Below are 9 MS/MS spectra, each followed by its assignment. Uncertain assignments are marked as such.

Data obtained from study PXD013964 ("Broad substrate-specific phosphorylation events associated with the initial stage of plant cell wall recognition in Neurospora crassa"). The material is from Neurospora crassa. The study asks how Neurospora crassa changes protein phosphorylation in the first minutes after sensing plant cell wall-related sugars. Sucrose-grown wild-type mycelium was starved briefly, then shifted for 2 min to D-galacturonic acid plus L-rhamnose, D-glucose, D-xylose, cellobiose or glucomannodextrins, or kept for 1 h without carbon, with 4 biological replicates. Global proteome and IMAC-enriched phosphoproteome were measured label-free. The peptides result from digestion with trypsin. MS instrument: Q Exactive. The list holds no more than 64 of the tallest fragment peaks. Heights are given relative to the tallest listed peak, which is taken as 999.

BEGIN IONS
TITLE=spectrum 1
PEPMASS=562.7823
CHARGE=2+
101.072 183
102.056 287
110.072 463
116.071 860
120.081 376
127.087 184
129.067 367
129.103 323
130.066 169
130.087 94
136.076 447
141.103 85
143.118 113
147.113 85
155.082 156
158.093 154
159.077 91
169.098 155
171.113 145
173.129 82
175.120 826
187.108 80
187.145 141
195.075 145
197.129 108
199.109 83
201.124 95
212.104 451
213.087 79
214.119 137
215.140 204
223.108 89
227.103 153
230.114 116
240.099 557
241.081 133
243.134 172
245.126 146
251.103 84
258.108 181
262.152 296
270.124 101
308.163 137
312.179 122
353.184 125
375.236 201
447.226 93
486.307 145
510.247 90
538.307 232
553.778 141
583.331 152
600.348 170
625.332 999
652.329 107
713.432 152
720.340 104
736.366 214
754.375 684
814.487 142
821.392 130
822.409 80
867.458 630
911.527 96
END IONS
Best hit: Q(deam)QLESYISR
Estimated confidence: tentative, 60%
Could also be: QQ(deam)LESYISR - speculative, 35%
Source protein: non-chaperonin molecular chaperone ATPase (hsp70-2, Q7RW06)
Neutral mass: 1123.550 Da
Assigned peaks for the leading candidate: 625.33 = y5, 175.12 = y1, 754.38 = y6, 867.46 = y7, 240.10 = b2-H2O, 136.08 = imm Y, 262.15 = y2, 102.06 = a1, 736.37 = y6-H2O, 215.14 = internal-LE-CO, 375.24 = y3, 101.07 = imm Q, 258.11 = b2, 243.13 = internal-LE, 158.09 = y1-NH3, 245.13 = y2-NH3, 553.78 = precursor-H2O++, 241.08 = b2-NH3, 353.18 = b3-H2O, 230.11 = a2, 201.12 = internal-IS, 223.11 = internal-SY-CO, 251.10 = internal-SY, 173.13 = internal-IS-CO

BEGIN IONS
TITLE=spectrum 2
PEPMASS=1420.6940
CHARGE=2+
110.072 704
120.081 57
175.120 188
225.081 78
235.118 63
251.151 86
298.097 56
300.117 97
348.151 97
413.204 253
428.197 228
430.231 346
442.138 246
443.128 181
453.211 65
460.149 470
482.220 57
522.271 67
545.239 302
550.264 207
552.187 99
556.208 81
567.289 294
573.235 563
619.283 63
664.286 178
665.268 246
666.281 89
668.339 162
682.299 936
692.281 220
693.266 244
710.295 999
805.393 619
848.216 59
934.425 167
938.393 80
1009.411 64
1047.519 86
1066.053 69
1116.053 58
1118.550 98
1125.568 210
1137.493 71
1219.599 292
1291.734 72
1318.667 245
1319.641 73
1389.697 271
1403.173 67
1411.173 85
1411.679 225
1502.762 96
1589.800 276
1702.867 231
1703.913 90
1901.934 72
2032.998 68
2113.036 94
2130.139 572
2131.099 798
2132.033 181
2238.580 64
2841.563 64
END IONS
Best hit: C(cam)PSDLHPMAQ(deam)LSLAVTALEHTSSFAR
Estimated confidence: fair, 75%
Could also be: C(cam)PSDLHPMAQLSLAVTALEHTSSFAR with an M+1 precursor - speculative, 15%
Source protein: Citrate synthase, mitochondrial (cit-1, P34085)
Neutral mass: 2839.373 Da
Assigned peaks for the leading candidate: 710.30 = b6, 682.30 = a6, 2131.10 = y20, 110.07 = imm H, 805.39 = y7, 573.24 = b5, 460.15 = b4, 545.24 = a5, 567.29 = y5, 1219.60 = y11, 1589.80 = y15, 1389.70 = y13, 413.20 = internal-PSDL, 442.14 = b4-H2O, 1318.67 = y12, 1411.68 = precursor-H2O++, 692.28 = b6-H2O, 1125.57 = y21-H2O++, 550.26 = y5-NH3, 175.12 = y1, 934.43 = y8, 668.34 = y6, 1118.55 = y10, 300.12 = internal-PSD, 2113.04 = y20-H2O, 251.15 = internal-LH, 1047.52 = y9, 938.39 = b8, 1066.05 = y20++, 453.21 = internal-SDLH, 1009.41 = b9, 235.12 = internal-HP, 120.08 = imm F

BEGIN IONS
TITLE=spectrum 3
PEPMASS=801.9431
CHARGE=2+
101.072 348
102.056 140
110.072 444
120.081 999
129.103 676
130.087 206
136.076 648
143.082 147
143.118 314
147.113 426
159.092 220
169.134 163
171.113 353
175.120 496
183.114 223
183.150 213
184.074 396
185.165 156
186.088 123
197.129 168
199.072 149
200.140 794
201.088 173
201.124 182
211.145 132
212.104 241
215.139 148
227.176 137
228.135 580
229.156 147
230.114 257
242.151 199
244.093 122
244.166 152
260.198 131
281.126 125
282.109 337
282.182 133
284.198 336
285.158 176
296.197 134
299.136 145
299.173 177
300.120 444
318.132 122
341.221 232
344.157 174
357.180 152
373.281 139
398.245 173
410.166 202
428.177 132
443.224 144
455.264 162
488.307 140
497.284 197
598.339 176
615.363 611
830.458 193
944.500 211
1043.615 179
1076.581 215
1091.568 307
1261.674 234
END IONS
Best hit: NLLGLFNSQPPFVR with an M+1 precursor
Estimated confidence: firm, 99%
Modified residues: none
Calculated monoisotopic mass: 1600.8726 Da
Source protein: Thiamine-phosphate pyrophosphorylase (NCU11173, A7UVT5)
Neutral mass: 1601.872 Da (M+1 peak)
Assigned peaks: 120.08 = imm F, 200.14 = a2, 615.36 = y5, 228.14 = b2, 175.12 = y1, 101.07 = imm Q, 284.20 = internal-LLG, 1091.57 = y9, 1261.67 = y11, 341.22 = b3, 944.50 = y8, 830.46 = y7, 598.34 = y5-NH3, 398.25 = b4

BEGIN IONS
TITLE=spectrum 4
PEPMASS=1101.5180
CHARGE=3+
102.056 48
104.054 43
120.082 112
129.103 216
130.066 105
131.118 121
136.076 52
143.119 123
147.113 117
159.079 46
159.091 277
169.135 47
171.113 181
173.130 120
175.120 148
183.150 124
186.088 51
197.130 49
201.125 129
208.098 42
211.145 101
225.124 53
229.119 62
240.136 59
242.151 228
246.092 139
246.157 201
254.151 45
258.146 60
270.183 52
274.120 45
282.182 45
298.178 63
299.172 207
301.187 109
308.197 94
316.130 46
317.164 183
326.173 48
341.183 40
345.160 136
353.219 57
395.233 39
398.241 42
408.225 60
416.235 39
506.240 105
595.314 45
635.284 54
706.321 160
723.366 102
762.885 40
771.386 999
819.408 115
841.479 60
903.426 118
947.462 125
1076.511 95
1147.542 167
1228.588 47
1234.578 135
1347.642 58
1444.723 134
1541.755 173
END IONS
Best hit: MGGVVEDKSPVEWESEPPLSAEQIAEMEAR with an M+2 precursor
Estimated confidence: firm, 99%
Modified residues: none
Calculated monoisotopic mass: 3299.5326 Da
Source protein: NADH-ubiquinone oxidoreductase 29.9 kDa subunit, mitochondrial (nuo-32, P24919)
Neutral mass: 3301.532 Da (M+2 peak)
Assigned peaks: 771.39 = y14++, 159.09 = imm W, 242.15 = internal-QI, 246.16 = y2, 317.16 = a4, 1541.76 = y14, 1147.54 = y10, 706.32 = y6, 175.12 = y1, 246.09 = b3, 345.16 = b4, 1234.58 = y11, 1444.72 = y13, 201.13 = internal-LS, 947.46 = y8, 183.15 = internal-PL-CO, 173.13 = internal-LS-CO, 903.43 = b9, 819.41 = y7, 506.24 = y4, 211.15 = internal-PL, 1076.51 = y9, 308.20 = internal-PPL, 298.18 = internal-PLS, 229.12 = internal-VE, 1347.64 = y12, 635.28 = y5, 197.13 = internal-PV, 102.06 = imm E, 326.17 = internal-PVE, 169.14 = internal-PV-CO, 1228.59 = b12, 316.13 = internal-EW, 595.31 = internal-PPLSAE, 104.05 = imm M, 762.89 = y14-NH3++, 395.23 = internal-PPLS

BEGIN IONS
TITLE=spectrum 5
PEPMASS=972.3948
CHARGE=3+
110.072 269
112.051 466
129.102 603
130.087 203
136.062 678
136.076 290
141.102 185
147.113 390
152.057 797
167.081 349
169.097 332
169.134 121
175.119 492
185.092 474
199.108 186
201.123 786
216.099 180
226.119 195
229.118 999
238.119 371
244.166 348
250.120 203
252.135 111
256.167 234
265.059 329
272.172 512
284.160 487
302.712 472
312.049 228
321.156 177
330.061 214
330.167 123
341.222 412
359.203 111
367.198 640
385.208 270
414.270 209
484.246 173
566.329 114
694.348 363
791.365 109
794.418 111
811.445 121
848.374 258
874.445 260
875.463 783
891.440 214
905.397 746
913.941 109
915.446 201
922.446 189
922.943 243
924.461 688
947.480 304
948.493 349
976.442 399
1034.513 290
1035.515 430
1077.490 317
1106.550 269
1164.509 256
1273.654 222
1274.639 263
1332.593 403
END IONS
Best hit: VETPS(ph)PS(ph)ISRTST(ph)PASTAGGGSYSSYK
Estimated confidence: speculative, 25%
Could also be: VETPS(ph)PSIS(ph)RTST(ph)PASTAGGGSYSSYK - speculative, 20%; VETPS(ph)PS(ph)IS(ph)RTSTPASTAGGGSYSSYK - speculative, 10%; VETPS(ph)PS(ph)ISRTS(ph)TPASTAGGGSYSSYK - speculative, 5%; other - tentative, 40%
Neutral mass: 2914.163 Da
Assigned peaks for the leading candidate: 229.12 = b2, 201.12 = a2, 905.40 = y9, 129.10 = y1-H2O, 1332.59 = y14, 976.44 = y10, 147.11 = y1, 1077.49 = y11, 136.08 = imm Y, 848.37 = y8, 1164.51 = y12, 130.09 = y1-NH3, 199.11 = y3++, 484.25 = y4, 330.17 = b3, 791.37 = y7

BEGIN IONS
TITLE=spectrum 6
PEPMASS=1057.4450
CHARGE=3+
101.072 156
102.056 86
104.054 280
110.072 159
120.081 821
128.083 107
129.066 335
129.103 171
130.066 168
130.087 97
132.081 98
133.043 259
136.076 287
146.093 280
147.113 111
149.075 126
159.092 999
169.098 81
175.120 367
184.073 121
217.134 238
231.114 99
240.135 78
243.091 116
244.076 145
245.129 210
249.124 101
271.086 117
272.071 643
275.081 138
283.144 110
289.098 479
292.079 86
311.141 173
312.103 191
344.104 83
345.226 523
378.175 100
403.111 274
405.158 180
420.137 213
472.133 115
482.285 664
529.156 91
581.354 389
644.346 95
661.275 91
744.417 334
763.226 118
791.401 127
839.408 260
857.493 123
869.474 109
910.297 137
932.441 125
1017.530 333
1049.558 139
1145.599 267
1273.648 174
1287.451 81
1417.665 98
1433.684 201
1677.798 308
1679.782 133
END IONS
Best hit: QC(cam)MC(cam)GGSFFTEWPFC(cam)QQC(cam)LYVHGLR with an M+2 precursor
Estimated confidence: firm, 99%
Modified residues: carbamidomethylation on C2, carbamidomethylation on C4, carbamidomethylation on C15 and carbamidomethylation on C18
Calculated monoisotopic mass: 3167.3333 Da
Source protein: Uncharacterized protein (NCU01425, Q1K6L6)
Neutral mass: 3169.313 Da (M+2 peak)
Assigned peaks: 159.09 = imm W, 120.08 = imm F, 482.29 = y4, 272.07 = b2-NH3, 345.23 = y3, 289.10 = b2, 581.35 = y5, 175.12 = y1, 744.42 = y6, 1017.53 = y8, 1677.80 = y13, 136.08 = imm Y, 104.05 = imm M, 403.11 = b3-NH3, 1145.60 = y9, 839.41 = y13++, 133.04 = imm C(cam), 217.13 = internal-PF-CO, 420.14 = b3, 245.13 = internal-PF, 1433.68 = y11, 405.16 = internal-PFC(cam), 1273.65 = y10, 110.07 = imm H, 101.07 = a1, 275.08 = internal-C(cam)GG, 910.30 = b8-H2O, 932.44 = y14++, 857.49 = y7, 763.23 = b7-H2O, 271.09 = b2-H2O, 249.12 = internal-FT, 231.11 = internal-FT-H2O, 661.28 = internal-PFC(cam)QQ, 102.06 = imm E, 292.08 = internal-C(cam)M, 1287.45 = b11-H2O

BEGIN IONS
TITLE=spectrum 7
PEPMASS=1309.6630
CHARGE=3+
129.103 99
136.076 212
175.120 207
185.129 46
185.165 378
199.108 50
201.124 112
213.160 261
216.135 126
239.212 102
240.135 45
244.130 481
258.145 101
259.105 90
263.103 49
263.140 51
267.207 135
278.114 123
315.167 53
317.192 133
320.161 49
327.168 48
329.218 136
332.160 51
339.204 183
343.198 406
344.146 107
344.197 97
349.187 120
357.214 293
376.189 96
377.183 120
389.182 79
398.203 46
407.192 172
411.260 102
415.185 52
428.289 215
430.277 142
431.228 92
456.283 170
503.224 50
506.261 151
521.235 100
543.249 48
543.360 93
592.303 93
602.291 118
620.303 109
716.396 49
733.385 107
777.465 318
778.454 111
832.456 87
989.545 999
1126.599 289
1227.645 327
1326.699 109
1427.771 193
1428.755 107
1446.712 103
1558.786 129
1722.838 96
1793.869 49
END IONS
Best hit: VISGVYGGVTTAQLDDLAAETAAYMTVTHPDYAILAAR with an M+2 precursor
Estimated confidence: fair, 75%
Could also be: VISGVYGGVTTAQ(deam)LDDLAAETAAYMTVTHPDYAILAAR with an M+1 precursor - speculative, 15%
Source protein: Ribonucleoside-diphosphate reductase large chain (rnr-1, Q9UW15)
Neutral mass: 3925.967 Da (M+2 peak)
Assigned peaks for the leading candidate: 989.55 = y9, 244.13 = internal-SGV, 185.17 = a2, 1227.65 = y11, 777.47 = y7, 357.21 = b4, 1126.60 = y10, 213.16 = b2, 428.29 = a5, 136.08 = imm Y, 175.12 = y1, 1427.77 = y13, 339.20 = b4-H2O, 407.19 = internal-SGVY, 456.28 = b5, 430.28 = y4, 329.22 = a4, 317.19 = y3, 1558.79 = y14, 278.11 = internal-YGG, 377.18 = internal-GVYG, 201.12 = internal-IS, 1326.70 = y12, 344.15 = internal-LDD, 733.39 = b8, 258.15 = internal-ISG, 543.36 = y5, 832.46 = b9, 315.17 = internal-GGVT, 415.19 = internal-DDLA, 263.14 = internal-VY, 320.16 = internal-GVY, 185.13 = internal-LA, 240.14 = internal-ISG-H2O

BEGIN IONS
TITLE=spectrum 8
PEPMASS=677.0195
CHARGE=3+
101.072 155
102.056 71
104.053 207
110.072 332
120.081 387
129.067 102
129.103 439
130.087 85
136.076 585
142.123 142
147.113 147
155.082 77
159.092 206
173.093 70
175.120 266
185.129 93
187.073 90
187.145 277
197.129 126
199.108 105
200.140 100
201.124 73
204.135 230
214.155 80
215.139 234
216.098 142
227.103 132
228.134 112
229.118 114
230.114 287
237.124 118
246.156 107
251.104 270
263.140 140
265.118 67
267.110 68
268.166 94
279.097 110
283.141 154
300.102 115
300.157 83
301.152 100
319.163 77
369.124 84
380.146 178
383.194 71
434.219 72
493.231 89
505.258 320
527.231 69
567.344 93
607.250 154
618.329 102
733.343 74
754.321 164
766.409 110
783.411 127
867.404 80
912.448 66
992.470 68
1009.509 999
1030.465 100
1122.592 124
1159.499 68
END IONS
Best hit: ITYDLATQIPESEHAALR with an M+1 precursor
Estimated confidence: good, 90%
Modified residues: none
Calculated monoisotopic mass: 2027.0324 Da
Source protein: Karyopherin (NCU06355, Q7S9V1)
Neutral mass: 2028.037 Da (M+1 peak)
Assigned peaks: 1009.51 = y9, 136.08 = imm Y, 110.07 = imm H, 505.26 = y9++, 187.15 = a2, 175.12 = y1, 215.14 = b2, 380.15 = internal-TYD, 101.07 = imm Q, 283.14 = internal-ATQ-H2O, 783.41 = y7, 197.13 = b2-H2O, 1122.59 = y10, 301.15 = internal-ATQ, 567.34 = y5, 493.23 = b4, 300.16 = internal-DLA, 102.06 = imm E, 992.47 = y9-NH3, 912.45 = y8

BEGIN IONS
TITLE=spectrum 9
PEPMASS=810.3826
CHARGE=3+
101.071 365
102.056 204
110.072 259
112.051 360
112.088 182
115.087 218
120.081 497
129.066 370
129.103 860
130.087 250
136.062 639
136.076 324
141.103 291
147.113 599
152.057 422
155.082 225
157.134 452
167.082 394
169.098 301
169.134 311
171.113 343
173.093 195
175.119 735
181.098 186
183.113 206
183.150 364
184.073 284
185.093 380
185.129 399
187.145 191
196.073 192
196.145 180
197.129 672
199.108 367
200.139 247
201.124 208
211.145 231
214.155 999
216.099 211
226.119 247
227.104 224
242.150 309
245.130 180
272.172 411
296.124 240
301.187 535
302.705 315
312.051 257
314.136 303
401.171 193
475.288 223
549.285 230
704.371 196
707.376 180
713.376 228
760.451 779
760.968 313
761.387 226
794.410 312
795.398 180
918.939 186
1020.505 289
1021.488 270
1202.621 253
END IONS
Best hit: QIPTDSSQSAILS(ph)PESTMGTGLK with an M+1 precursor
Estimated confidence: fair, 70%
Could also be: QIPTDS(ph)SQSAILSPESTMGTGLK with an M+1 precursor - speculative, 5%; QIPTDSS(ph)QSAILSPESTMGTGLK with an M+1 precursor - speculative, 5%; other - speculative, 20%
Neutral mass: 2428.126 Da (M+1 peak)
Assigned peaks for the leading candidate: 214.16 = a2, 129.10 = y1-H2O, 147.11 = y1, 101.07 = a1, 794.41 = y8, 242.15 = b2, 1020.51 = y10, 1202.62 = y12-H3PO4, 130.09 = y1-NH3, 475.29 = y5, 201.12 = y4-NH3++, 102.06 = imm E, 707.38 = y7